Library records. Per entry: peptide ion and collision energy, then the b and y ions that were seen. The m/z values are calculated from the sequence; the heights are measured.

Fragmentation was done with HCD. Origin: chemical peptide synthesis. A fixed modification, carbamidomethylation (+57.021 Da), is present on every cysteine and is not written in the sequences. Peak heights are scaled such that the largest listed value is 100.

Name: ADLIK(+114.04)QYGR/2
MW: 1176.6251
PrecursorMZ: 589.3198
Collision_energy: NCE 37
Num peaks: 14
175.119 8 y1
187.071 10 b2
232.140 16 y2
300.155 29 b3
383.204 5 y5^2
395.204 25 y3
413.239 2 b4
439.746 7 y6^2
496.288 2 y7^2
523.262 50 y4
765.400 100 y5
878.484 34 y6
991.568 8 y7
1106.595 2 y8

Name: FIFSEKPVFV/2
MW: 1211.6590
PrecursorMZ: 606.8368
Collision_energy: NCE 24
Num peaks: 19
118.086 8 y1
261.160 50 b2
265.155 18 y2
408.228 7 b3
461.276 7 y4
474.763 1 b8^2
476.761 9 y8^2
495.260 2 b4
533.303 2 y9^2
548.297 5 b9^2
589.371 6 y5
624.303 3 b5
718.413 7 y6
752.398 1 b6
805.445 25 y7
948.519 20 b8
952.514 100 y8
1065.598 2 y9
1095.587 12 b9

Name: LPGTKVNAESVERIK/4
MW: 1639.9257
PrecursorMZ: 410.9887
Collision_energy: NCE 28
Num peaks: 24
147.113 5 y1
211.144 4 b2
322.708 4 y5^2
366.224 12 y6^2
416.298 5 y3
424.914 4 y11^3
430.745 5 y7^2
458.596 5 y12^3
461.253 4 b13^3
466.264 7 y8^2
477.604 43 y13^3
509.954 100 y14^3
523.285 7 y9^2
545.341 20 y4
572.820 9 y10^2
636.867 7 y11^2
644.409 9 y5
687.391 5 y12^2
691.375 2 b13^2
715.902 18 y13^2
731.441 25 y6
860.484 5 y7
931.521 2 y8
1045.564 2 y9

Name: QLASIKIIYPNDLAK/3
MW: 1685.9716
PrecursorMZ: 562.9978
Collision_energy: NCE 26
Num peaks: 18
147.113 4 y1
218.150 5 y2
242.150 9 b2
329.182 24 y6^2
331.234 5 y3
410.714 13 y7^2
560.304 6 y5
587.845 6 y10^2
644.387 5 y11^2
657.357 100 y6
687.903 9 y12^2
723.422 44 y13^2
754.482 4 b7
779.964 5 y14^2
820.420 44 y7
933.504 24 y8
1046.588 7 y9
1174.683 2 y10

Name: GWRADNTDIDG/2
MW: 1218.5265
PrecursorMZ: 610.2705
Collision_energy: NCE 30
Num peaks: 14
191.066 30 y2
244.108 2 b2
304.150 5 y3
350.662 2 b6^2
400.209 5 b3
401.186 3 b7^2
419.177 2 y4
458.699 21 b8^2
515.241 3 b9^2
586.273 7 b5
700.316 8 b6
801.364 10 b7
916.391 100 b8
1029.475 20 b9

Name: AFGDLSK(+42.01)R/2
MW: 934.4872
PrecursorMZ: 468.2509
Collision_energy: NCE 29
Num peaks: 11
175.119 4 y1
219.113 18 b2
276.134 3 b3
345.224 3 y2
391.161 3 b4
432.257 18 y3
432.732 6 y7^2
545.341 25 y4
660.367 13 y5
717.389 100 y6
864.457 4 y7

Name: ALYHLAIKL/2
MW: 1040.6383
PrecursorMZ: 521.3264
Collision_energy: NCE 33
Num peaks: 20
132.102 18 y1
185.128 26 b2
260.197 63 y2
335.190 1 b6^2
347.734 25 y6^2
348.192 3 b3
373.281 7 y3
429.266 34 y7^2
444.318 18 y4
455.779 2 b8^2
485.251 64 b4
485.808 8 y8^2
557.402 21 y5
598.335 74 b5
669.372 100 b6
694.461 22 y6
782.456 34 b7
857.524 19 y7
910.551 1 b8
970.608 1 y8

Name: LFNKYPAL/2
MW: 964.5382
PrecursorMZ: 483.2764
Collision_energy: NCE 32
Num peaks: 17
132.102 43 y1
203.139 13 y2
261.160 31 b2
300.192 100 y3
333.684 2 b5^2
375.203 10 b3
382.211 4 b6^2
417.729 2 b7^2
426.734 4 y7^2
463.255 63 y4
503.298 18 b4
591.350 17 y5
666.361 59 b5
705.393 43 y6
763.414 2 b6
834.451 15 b7
852.461 15 y7

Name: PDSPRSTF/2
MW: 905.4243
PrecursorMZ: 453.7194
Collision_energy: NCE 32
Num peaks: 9
166.086 11 y1
213.087 30 b2
300.119 7 b3
371.180 2 b7^2
510.267 2 y4
607.320 31 y5
694.352 84 y6
741.353 2 b7
809.379 100 y7

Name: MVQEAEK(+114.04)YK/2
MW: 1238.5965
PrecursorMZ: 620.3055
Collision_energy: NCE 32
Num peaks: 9
147.113 29 y1
231.116 34 b2
310.176 19 y2
552.314 39 y3
681.357 42 y4
752.394 70 y5
881.436 100 y6
1009.495 94 y7
1108.563 13 y8

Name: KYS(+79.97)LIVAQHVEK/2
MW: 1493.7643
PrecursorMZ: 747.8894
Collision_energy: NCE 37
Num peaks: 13
147.113 43 y1
276.155 53 y2
292.166 100 b2
375.224 36 y3
512.283 97 y4
560.781 10 b9^2
640.341 28 y5
711.378 60 y6
784.400 10 b6
810.447 79 y7
923.531 48 y8
983.496 22 b8
1036.615 36 y9

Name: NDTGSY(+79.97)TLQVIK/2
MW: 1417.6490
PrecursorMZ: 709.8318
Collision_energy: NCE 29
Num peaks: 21
147.113 26 y1
230.077 47 b2
260.197 30 y2
331.125 17 b3
359.265 22 y3
388.146 3 b4
475.178 4 b5
487.324 19 y4
516.262 15 y8^2
544.773 17 y9^2
595.297 46 y10^2
600.408 13 y5
652.810 2 y11^2
701.456 22 y6
944.485 32 y7
1031.517 37 y8
1060.398 1 b9
1088.539 100 y9
1159.467 3 b10
1189.586 36 y10
1304.613 1 y11

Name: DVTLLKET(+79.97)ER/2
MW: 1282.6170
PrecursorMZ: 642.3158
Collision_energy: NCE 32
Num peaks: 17
175.119 29 y1
215.103 65 b2
304.162 53 y2
316.150 100 b3
371.660 4 y5^2
428.202 8 y6^2
429.234 40 b4
484.744 8 y7^2
485.176 3 y3
535.268 27 y8^2
542.318 13 b5
614.218 8 y4
742.313 33 y5
799.456 6 b7
855.397 43 y6
968.481 18 y7
1069.529 22 y8

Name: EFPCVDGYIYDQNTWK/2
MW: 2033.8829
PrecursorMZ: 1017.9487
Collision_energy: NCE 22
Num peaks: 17
277.118 1 b2
333.192 1 y2
548.283 1 y4
633.270 2 b5
676.341 2 y5
791.368 4 y6
879.893 100 y14^2
953.427 2 y15^2
954.432 9 y7
968.382 2 b8
1067.516 7 y8
1081.466 2 b9
1230.579 2 y9
1287.600 6 y10
1402.627 9 y11
1501.696 3 y12
1758.779 2 y14